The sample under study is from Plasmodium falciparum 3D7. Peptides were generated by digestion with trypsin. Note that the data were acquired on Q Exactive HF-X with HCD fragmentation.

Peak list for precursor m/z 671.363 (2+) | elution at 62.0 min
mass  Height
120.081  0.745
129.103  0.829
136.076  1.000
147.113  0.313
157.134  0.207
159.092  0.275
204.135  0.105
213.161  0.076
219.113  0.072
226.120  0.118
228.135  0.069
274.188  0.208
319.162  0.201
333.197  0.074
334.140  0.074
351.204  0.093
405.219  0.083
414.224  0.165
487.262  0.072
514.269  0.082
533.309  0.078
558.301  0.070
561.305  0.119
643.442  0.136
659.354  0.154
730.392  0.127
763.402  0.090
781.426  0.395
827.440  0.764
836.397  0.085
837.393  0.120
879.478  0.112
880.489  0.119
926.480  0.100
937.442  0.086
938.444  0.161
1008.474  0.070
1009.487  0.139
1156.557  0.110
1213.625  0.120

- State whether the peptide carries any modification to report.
  No reportable modification.

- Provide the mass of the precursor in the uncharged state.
  1340.711 Da, obtained as 2 × (m/z − 1.00728).

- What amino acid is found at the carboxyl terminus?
  It is lysine (K).

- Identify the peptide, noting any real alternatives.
  KGFEVPGLYGFK
P(correct): 99%

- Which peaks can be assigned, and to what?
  {"imm F": 120.081, "y1-H2O": 129.103, "imm Y": 136.076, "y1": 147.113, "b3": 333.197, "int. GFE": 334.140, "y3": 351.204, "b9-H2O^2": 487.262, "y4": 514.269, "a5": 533.309, "b5": 561.305, "y7": 781.426, "y8": 880.489, "y11": 1213.625}
Likely interfering peptide: YGTITQVYYVPATAQSPR/3 at m/z 672.35, with y5 558.301, y6 659.354, b7 763.402, y8 827.440